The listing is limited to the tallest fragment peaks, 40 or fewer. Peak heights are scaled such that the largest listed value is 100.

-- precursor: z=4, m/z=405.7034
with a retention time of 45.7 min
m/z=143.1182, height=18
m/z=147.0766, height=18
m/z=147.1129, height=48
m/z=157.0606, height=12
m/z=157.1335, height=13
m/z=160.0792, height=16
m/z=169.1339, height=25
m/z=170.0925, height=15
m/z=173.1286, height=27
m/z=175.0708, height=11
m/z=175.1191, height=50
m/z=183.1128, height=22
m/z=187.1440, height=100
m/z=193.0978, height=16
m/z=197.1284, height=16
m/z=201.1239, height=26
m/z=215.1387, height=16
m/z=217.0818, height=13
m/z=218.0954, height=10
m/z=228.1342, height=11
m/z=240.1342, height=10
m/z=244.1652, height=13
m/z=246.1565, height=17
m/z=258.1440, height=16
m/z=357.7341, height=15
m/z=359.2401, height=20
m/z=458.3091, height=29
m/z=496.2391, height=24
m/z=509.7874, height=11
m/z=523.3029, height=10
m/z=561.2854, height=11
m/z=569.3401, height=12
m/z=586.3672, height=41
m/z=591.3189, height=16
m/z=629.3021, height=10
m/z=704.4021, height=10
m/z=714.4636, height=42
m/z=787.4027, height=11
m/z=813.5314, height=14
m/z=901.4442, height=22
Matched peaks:
  147.11 y1
  496.24 y4
  787.40 y6
  901.44 y7
  258.14 y2-H2O
  629.30 y10-NH3^2
Candidate: MTLNMKNYKGYEK
Estimated probability: 0.90
Competing matches: -
PTMs: none; Calculated mass: 1618.7847 Da; Intensity explained: 16%; Bond coverage: 4 of 12; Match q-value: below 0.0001; Protein's organism: Equus caballus; Measured neutral mass: 1618.784 Da; Stretches of unproven order: M1-K6, Y8-K9, G10-E12
Likely also present: SSEVVKQVLAR (3+, m/z 405.91): b2 175.07, y1 175.12, y2 246.16, y3 359.24, y4 458.31, y5 586.37, y6 714.46, y7 813.53

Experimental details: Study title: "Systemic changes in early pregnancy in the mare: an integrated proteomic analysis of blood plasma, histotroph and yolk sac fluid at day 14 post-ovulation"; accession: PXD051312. Sample species: Equus caballus. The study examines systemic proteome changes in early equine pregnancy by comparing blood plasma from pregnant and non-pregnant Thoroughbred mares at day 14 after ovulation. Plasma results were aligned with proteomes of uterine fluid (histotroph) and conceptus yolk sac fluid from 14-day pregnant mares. The digestion used trypsin. Frag. method: HCD.